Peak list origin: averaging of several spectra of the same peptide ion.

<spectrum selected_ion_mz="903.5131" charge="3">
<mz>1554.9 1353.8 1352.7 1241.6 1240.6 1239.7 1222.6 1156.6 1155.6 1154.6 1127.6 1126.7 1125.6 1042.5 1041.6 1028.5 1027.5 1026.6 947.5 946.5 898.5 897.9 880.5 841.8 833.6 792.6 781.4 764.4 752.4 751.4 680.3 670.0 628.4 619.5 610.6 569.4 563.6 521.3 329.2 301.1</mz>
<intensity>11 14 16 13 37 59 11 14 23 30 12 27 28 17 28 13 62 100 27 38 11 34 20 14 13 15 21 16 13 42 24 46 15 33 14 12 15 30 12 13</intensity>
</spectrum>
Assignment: QGLVLRNPYITTLNVFQAYTLKR - high, 99%
Share of listed intensity explained: 72% | Order not shown by the fragments: Q1-N7, P8-Y9, F16-Q17, Y19-R23
Assigned peaks: b9++ (521.3) | y9++ (563.6) | b11-H2O++ (619.5) | b11++ (628.4) | b12-H2O++ (670.0) | y5 (680.3) | y6 (751.4) | y6 M+1 (752.4) | b7-NH3 (764.4) | b7 (781.4) | b14++ (792.6) | b15++ or y21+++ (841.8) | y8 (1026.6) | y8 M+1 (1027.5) | b9 (1041.6) | b9 M+1 (1042.5) | y9 (1125.6) | b10 (1154.6) | b10 M+1 (1155.6) | y10-NH3 (1222.6) | y10 (1239.7) | y10 M+1 (1240.6) | y11 (1352.7) | y11 M+1 (1353.8) | y13 (1554.9)

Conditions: Taxon: Zea mays. Fragmentation used: HCD. Expect fragment mass errors of up to 0.5 m/z.